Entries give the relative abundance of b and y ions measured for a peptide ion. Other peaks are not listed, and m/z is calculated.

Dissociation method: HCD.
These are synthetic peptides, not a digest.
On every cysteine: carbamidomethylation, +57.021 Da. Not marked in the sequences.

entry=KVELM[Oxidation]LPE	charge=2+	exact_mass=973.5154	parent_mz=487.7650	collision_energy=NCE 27
mass=148.0604;height=300 [y1]
mass=245.1132;height=9999 [y2]
mass=309.1700;height=700 [b5^2]
mass=357.2133;height=200 [b3]
mass=358.1973;height=800 [y3]
mass=365.7120;height=200 [b6^2]
mass=414.2384;height=200 [b7^2]
mass=470.2973;height=400 [b4]
mass=617.3327;height=1300 [b5]
mass=730.4167;height=5200 [b6]

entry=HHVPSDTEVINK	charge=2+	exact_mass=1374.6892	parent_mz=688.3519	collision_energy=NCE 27
mass=147.1128;height=400 [y1]
mass=261.1557;height=1600 [y2]
mass=275.1251;height=5698 [b2]
mass=374.1935;height=4599 [b3]
mass=374.2398;height=600 [y3]
mass=452.2014;height=700 [b8^2]
mass=473.3082;height=500 [y4]
mass=501.7356;height=600 [b9^2]
mass=558.2783;height=300 [b5]
mass=619.8224;height=2900 [y11^2]
mass=673.3052;height=300 [b6]
mass=703.3985;height=500 [y6]
mass=903.3955;height=800 [b8]
mass=1002.5102;height=9999 [y9]
mass=1101.5786;height=5000 [y10]
mass=1115.5480;height=1300 [b10]
mass=1229.5909;height=300 [b11]
mass=1238.6376;height=500 [y11]

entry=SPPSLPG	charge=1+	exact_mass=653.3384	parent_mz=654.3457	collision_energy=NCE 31
mass=185.0921;height=5366 [b2]
mass=282.1448;height=4106 [b3]
mass=369.1768;height=4316 [b4]
mass=482.2609;height=9999 [b5]

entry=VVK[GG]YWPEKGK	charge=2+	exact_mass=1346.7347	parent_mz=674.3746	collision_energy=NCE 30
mass=147.1128;height=400 [y1]
mass=199.1441;height=1600 [b2]
mass=204.1343;height=2099 [y2]
mass=332.2292;height=1999 [y3]
mass=441.2820;height=2900 [b3]
mass=461.2718;height=600 [y4]
mass=558.3246;height=9999 [y5]
mass=575.3062;height=8398 [y8^2]
mass=604.3453;height=1000 [b4]
mass=624.8404;height=4099 [y9^2]
mass=744.4039;height=5497 [y6]
mass=790.4246;height=1899 [b5]
mass=907.4672;height=7900 [y7]
mass=1016.5200;height=300 [b7]
mass=1149.6051;height=4499 [y8]
mass=1201.6365;height=200 [b9]
mass=1248.6736;height=200 [y9]

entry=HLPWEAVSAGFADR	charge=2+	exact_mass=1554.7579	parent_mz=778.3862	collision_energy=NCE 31
mass=175.1190;height=600 [y1]
mass=251.1503;height=6699 [b2]
mass=565.2729;height=300 [y5]
mass=636.3100;height=200 [y6]
mass=653.3148;height=800 [y12^2]
mass=663.3250;height=100 [b5]
mass=709.8568;height=200 [y13^2]
mass=723.3420;height=800 [y7]
mass=822.4105;height=500 [y8]
mass=893.4476;height=1200 [y9]
mass=1022.4902;height=1000 [y10]
mass=1208.5695;height=500 [y11]
mass=1305.6222;height=9999 [y12]
mass=1418.7063;height=200 [y13]